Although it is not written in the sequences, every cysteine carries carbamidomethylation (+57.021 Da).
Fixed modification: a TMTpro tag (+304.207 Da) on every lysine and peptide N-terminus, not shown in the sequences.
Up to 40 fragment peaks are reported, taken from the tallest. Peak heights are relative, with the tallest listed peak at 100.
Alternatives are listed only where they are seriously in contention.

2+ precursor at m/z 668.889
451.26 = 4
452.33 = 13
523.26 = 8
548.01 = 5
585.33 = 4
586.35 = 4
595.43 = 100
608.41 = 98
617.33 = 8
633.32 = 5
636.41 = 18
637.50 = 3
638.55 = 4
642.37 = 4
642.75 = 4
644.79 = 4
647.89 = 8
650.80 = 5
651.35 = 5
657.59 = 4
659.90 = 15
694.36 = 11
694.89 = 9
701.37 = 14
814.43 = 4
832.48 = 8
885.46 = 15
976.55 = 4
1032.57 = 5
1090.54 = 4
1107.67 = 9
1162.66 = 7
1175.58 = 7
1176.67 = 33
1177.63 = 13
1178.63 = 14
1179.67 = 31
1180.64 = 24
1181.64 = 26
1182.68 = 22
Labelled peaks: y6 701.37 | y8 885.46 | b1 452.33 | b2 523.26 | b3 636.41 | b5 832.48 | b7 976.55 | b8 1162.66 | y5-H2O 586.35 | a3 608.41 | p-H2O^2 659.90 | b3 13C 637.50
Sequence: FALPVSGWR
Match confidence: confident, 99%
Formula: C58[13C]7H98N14[15N]2O14
Calculated mass: 1335.7624 Da
Cleavages seen: 6 of 8
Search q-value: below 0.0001
Precursor neutral mass: 1335.763 Da
Order not fixed by the main ion series: P4-V5, S6-G7

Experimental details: In terms of species, the sample is from Streptomyces formicae. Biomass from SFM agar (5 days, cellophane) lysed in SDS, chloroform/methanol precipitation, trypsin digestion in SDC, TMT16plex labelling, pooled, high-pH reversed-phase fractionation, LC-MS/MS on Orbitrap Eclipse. Sample conditions: material: whole-cell biomass; medium: SFM agar; time: 5 days growth. The proteins underwent trypsin digestion. MS2 spectra: CID, acquired on Orbitrap Eclipse. Fragment masses are of low resolution, good to about 0.5 m/z.